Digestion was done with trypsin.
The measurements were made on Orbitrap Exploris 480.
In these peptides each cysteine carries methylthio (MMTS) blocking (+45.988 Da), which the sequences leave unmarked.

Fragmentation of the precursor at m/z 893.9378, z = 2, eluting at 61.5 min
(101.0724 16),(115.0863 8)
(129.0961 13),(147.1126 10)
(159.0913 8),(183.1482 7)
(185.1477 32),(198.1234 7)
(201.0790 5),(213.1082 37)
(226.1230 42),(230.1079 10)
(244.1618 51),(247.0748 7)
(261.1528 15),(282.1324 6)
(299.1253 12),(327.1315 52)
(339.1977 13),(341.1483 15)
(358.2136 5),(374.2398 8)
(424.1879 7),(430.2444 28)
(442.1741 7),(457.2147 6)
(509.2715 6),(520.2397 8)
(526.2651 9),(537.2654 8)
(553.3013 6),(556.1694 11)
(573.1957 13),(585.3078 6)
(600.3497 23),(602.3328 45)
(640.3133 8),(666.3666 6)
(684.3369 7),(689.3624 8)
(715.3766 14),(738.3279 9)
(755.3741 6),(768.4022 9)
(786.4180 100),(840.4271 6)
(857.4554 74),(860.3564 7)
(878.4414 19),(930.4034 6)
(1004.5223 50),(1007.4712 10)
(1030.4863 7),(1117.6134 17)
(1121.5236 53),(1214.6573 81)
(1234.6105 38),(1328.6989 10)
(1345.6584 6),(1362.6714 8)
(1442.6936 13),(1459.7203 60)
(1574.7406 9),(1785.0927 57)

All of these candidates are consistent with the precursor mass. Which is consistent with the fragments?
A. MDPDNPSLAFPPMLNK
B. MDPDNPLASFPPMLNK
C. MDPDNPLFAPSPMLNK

The answer is C.

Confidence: 0.90
Peak identities:
  147.1126 y1 +K
  261.1528 y2 +N
  374.2398 y3 +L
  602.3328 y5 +PM
  689.3624 y6 +S
  786.4180 y7 +P
  857.4554 y8 +A
  1004.5223 y9 +F
  1117.6134 y10 +L
  1214.6573 y11 +P
  1328.6989 y12 +N
  247.0748 b2 +MD
  573.1957 b5 +PDN
  930.4034 b8 +PLF
  585.3078 y5-NH3
  768.4022 y7-H2O
  840.4271 y8-NH3
  556.1694 b5-NH3
  327.1315 internal PDN
  358.2136 internal PLF
  526.2651 internal PSPML
  537.2654 internal PDNPL
  640.3133 internal PSPMLN
  684.3369 internal PDNPLF